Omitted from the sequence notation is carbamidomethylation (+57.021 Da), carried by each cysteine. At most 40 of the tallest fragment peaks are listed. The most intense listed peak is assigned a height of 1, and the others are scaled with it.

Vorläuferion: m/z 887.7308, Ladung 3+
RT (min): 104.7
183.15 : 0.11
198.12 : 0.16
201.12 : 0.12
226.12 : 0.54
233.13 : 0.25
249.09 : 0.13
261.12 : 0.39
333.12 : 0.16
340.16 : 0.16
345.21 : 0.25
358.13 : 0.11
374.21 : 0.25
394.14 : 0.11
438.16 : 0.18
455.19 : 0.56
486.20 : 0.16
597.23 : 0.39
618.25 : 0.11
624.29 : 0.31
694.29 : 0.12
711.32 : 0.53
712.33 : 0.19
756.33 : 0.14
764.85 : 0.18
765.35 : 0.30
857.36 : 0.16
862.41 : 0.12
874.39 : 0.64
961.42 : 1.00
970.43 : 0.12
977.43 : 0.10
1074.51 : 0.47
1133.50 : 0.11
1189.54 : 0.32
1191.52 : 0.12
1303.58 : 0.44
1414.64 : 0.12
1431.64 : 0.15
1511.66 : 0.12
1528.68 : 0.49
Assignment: YTM[+15.9949]GQPYIYPQNDLSYSGNFMR
Probability: 99%
Mods: oxidation on M3
Precursor mass error: +1.1 ppm
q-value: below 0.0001
Organism: Cupriavidus metallidurans
Neutral mass: 2660.171 Da
Order not fixed by the main ion series: Y1-Q5, G18-R22
Fragment annotation:
183.15 : 0.11 = none
198.12 : 0.16 = int. QP-CO
201.12 : 0.12 = int. LS
226.12 : 0.54 = int. QP
233.13 : 0.25 = int. PY-CO
249.09 : 0.13 = int. TM[+15.9949]
261.12 : 0.39 = int. PY
333.12 : 0.16 = int. M[+15.9949]GQ
340.16 : 0.16 = int. PQN
345.21 : 0.25 = none
358.13 : 0.11 = int. QND
374.21 : 0.25 = int. PYI
394.14 : 0.11 = b3-H2O
438.16 : 0.18 = none
455.19 : 0.56 = int. PQND
486.20 : 0.16 = none
597.23 : 0.39 = b5
618.25 : 0.11 = none
624.29 : 0.31 = y5
694.29 : 0.12 = b6
711.32 : 0.53 = y6
712.33 : 0.19 = none
756.33 : 0.14 = y13-NH3++
764.85 : 0.18 = y13++
765.35 : 0.30 = y13++ iso1
857.36 : 0.16 = b7
862.41 : 0.12 = none
874.39 : 0.64 = y7
961.42 : 1.00 = y8
970.43 : 0.12 = b8
977.43 : 0.10 = none
1074.51 : 0.47 = y9
1133.50 : 0.11 = b9
1189.54 : 0.32 = y10
1191.52 : 0.12 = none
1303.58 : 0.44 = y11
1414.64 : 0.12 = none
1431.64 : 0.15 = y12
1511.66 : 0.12 = y13-NH3
1528.68 : 0.49 = y13

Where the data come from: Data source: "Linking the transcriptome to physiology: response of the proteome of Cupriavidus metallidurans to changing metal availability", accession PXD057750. Biological source: Cupriavidus metallidurans CH34. Proteolytic enzyme: trypsin. Data were collected with HCD fragmentation on Orbitrap Exploris 480.